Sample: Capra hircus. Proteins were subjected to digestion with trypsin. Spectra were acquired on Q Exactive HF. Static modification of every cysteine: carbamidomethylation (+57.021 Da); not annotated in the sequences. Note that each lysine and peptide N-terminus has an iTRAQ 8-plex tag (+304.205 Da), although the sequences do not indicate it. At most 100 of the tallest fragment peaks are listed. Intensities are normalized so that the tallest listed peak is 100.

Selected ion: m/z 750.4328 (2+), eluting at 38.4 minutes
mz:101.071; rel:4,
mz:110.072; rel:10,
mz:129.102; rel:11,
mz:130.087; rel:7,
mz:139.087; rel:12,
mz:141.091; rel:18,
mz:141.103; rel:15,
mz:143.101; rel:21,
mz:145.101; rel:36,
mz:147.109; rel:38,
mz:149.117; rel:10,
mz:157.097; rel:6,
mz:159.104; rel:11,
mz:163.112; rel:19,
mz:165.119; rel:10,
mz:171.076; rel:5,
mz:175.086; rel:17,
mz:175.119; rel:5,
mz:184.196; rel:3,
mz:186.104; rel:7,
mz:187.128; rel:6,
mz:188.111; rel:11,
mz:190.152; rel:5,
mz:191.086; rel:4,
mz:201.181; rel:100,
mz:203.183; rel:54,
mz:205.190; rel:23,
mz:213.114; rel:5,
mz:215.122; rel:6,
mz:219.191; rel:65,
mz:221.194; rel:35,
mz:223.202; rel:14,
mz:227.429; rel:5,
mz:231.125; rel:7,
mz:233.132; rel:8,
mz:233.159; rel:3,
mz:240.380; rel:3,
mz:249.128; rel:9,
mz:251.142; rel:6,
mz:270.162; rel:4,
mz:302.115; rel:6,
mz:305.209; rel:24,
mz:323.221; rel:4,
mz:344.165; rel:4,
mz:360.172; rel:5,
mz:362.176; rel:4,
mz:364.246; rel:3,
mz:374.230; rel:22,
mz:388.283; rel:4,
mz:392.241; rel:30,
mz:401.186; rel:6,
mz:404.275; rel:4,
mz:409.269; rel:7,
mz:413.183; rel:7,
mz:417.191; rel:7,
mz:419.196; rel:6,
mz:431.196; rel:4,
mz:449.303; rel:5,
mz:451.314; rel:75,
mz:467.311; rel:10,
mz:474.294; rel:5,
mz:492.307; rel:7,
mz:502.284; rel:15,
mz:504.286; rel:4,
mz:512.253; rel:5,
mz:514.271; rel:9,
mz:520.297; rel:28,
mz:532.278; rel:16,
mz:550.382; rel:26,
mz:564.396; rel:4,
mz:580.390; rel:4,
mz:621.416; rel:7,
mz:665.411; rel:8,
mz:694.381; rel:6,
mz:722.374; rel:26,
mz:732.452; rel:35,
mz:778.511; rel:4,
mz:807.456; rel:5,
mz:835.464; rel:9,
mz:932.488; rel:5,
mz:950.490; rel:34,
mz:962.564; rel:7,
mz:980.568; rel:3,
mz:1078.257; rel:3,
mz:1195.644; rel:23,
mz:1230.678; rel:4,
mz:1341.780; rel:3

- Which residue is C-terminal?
  That is lysine (K).

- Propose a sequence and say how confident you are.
  SQW[+15.9949]LDVK (prob. 90%)

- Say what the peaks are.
  101.071,imm. Q
305.209,intact tag
364.246,a1
392.241,b1
451.314,y1
492.307,a2
502.284,b2-H2O
520.297,b2
550.382,y2
665.411,y3
694.381,a3
722.374,b3
778.511,y4
835.464,b4
932.488,b5-H2O
950.490,b5
962.564,y5-H2O
980.568,y5

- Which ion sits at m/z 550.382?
  The peak at m/z 550.382 belongs to y2, i.e. the last 2 residues (VK), charge 1+.

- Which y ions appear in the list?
  y1, y2, y3, y4 and y5.